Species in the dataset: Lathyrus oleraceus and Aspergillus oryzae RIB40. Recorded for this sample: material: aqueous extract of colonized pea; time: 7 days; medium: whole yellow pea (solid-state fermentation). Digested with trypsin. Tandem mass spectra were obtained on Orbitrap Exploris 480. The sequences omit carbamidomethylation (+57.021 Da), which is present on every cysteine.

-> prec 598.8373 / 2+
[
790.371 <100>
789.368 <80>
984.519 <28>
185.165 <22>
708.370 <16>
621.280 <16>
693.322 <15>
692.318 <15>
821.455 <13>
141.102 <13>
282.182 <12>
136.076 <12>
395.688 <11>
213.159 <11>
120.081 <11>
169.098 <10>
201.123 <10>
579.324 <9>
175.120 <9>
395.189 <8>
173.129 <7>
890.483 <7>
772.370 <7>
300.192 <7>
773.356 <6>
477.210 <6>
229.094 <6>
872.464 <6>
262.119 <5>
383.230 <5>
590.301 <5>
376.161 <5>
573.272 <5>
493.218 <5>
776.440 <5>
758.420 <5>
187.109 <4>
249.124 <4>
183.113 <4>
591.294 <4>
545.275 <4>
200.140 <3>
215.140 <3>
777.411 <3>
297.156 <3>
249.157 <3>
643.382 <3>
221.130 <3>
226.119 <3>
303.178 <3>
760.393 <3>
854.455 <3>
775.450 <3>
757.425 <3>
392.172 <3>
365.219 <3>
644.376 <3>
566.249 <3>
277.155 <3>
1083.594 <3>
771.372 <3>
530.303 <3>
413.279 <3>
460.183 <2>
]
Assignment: LVYLEYLQR
Reliability: 99%
Elemental formula: C57H89N13O15; Calculated mass: 1195.6601 Da; Error: -0.1 ppm; Explained intensity: 21%; Bonds covered: 7 of 8; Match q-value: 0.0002; Protein: DNA, SC111 (AO090701000505, Q2U8A8); Neutral mass: 1195.660 Da; Order taken from the database: Y6-L7
What each peak is: 984.519 -> y7, 185.165 -> a2, 708.370 -> y5, 821.455 -> y6, 136.076 -> imm Y, 213.159 -> b2, 579.324 -> y4, 175.120 -> y1, 303.178 -> y2, 1083.594 -> y8